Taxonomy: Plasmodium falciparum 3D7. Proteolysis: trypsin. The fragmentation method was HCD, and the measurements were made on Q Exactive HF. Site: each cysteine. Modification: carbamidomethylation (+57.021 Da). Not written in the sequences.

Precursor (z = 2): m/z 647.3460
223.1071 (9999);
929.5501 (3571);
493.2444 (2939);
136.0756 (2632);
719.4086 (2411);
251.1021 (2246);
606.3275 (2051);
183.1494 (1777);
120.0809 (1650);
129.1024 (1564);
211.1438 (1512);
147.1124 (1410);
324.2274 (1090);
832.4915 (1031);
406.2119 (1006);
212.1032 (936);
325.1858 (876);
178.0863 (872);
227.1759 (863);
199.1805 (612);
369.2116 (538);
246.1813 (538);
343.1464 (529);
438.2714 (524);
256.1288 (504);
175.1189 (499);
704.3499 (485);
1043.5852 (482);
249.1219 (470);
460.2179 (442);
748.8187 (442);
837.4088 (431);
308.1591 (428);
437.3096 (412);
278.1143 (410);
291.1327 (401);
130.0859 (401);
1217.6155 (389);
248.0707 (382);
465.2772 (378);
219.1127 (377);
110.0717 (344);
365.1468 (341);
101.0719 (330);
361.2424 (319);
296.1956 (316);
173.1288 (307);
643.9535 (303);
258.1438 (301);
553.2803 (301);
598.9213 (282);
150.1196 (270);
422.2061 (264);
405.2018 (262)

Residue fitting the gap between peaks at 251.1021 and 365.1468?
Peak-to-peak difference 114.0447; matches asparagine (N), residue mass 114.0429.

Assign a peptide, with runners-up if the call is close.
SYNPLLLSCVK, 0.99

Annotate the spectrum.
a2+ at 223.1071; y8+ at 929.5501; y4+ at 493.2444; imm(Y) at 136.0756; y6+ at 719.4086; b2+ at 251.1021; y5+ at 606.3275; internal PL-CO at 183.1494; y1-H2O+ at 129.1024; internal PL at 211.1438; y1+ at 147.1124; internal PLL at 324.2274; y7+ at 832.4915; y3+ at 406.2119; internal NP at 212.1032; internal NPL at 325.1858; internal LL at 227.1759; internal LL-CO at 199.1805; y2+ at 246.1813; internal NPLL at 438.2714; y9+ at 1043.5852; internal PLLL at 437.3096; internal YN at 278.1143; y1-NH3+ at 130.0859; internal SC at 248.0707; y8++ at 465.2772; b3+ at 365.1468

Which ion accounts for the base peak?
mz=223.1071; ion=a2+; description=the first 2 residues (SY), charge 1+, minus CO

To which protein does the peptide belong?
Merozoite surface protein 9 (MSP9, Q8I5D2), residues 150 to 160.

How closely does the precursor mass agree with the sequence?
Compared with the calculated m/z (647.3472), the error amounts to -1.9 ppm.

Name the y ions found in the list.
y1, y2, y3, y4, y5, y6, y7, y8 and y9.